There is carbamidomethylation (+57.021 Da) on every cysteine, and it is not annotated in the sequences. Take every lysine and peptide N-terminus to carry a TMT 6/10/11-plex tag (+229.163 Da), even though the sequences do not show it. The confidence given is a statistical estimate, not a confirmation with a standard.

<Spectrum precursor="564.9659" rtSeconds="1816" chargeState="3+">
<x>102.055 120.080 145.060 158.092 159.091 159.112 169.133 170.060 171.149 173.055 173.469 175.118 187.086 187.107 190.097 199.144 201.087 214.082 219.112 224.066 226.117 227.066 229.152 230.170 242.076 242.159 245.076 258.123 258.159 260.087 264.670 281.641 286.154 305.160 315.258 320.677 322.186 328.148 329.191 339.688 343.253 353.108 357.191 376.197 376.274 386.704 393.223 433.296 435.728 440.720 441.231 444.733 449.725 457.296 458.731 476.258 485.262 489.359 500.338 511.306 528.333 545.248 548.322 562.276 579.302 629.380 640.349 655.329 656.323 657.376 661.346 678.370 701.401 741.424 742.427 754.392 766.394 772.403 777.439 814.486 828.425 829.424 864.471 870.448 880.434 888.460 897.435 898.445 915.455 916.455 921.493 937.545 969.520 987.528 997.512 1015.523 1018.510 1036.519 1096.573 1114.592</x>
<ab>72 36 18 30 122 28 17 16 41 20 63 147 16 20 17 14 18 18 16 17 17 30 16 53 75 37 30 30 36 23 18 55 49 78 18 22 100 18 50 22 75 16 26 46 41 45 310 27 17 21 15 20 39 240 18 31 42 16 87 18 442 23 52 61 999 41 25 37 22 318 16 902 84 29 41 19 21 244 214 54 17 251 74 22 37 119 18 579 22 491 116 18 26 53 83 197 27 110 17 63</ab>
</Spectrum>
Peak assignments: y1 175.118; y2 322.186; y3 393.223; y4 579.302; y5 678.370; y5++ 339.688; y6 777.439; y7 864.471; y8 921.493; y9 1036.519; b1 343.253; b2 457.296; b3 528.333; b4 657.376; b5 772.403; b6 829.424; b7 916.455; b8 1015.523; b9 1114.592; y1-NH3 158.092; y2-NH3 305.160; y3-NH3 376.197; y4-NH3 562.276; y4-NH3++ 281.641; y5-NH3 661.346; y9-H2O 1018.510; b3-NH3 511.306; b4-NH3 640.349; b5-H2O 754.392; b7-H2O 898.445; b8-H2O 997.512; b9-H2O 1096.573; a1 315.258; a3 500.338; a4 629.380; a7 888.460; a8 987.528; internal GS 145.060; internal SV-CO 159.112; internal VV-CO 171.149; internal DG 173.055; internal SV 187.107; internal VV 199.144; internal AE 201.087; internal AF 219.112; internal ED-H2O 227.066; internal DGS-H2O 242.076; internal ED 245.076; internal WA 258.123; internal VW-CO 258.159; internal DGS 260.087; internal VW 286.154; internal VWA 357.191; imm E 102.055; imm F 120.080; imm W 159.091; whole tag 230.170
Candidates: {"LNAEDGSVVWAFR": 0.99}
Modifications: only the fixed ones | Formula: C74[13C]4H118N19[15N]O22 | Calculated monoisotopic mass: 1691.8834 Da | Precursor mass error: -4.4 ppm | Backbone bonds with an ion: 12 of 12 | Organism: Chaetomium thermophilum | Observed mass: 1691.876 Da

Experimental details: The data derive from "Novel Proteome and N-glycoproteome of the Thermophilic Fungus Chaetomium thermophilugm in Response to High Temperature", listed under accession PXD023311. The biological material was derived from Thermochaetoides thermophila. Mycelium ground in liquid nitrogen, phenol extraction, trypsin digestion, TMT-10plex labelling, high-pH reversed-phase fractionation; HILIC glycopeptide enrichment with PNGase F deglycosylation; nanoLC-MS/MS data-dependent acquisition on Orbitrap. Conditions of this sample: strain: CGMCC 3.17990; material: mycelium; medium: CCM medium; time: 3 days growth; temperature: 30, 50 and 55 °C mixed in one TMT set; fraction: 7. The proteins underwent trypsin digestion. Instrument: Q Exactive Plus; fragmentation: HCD.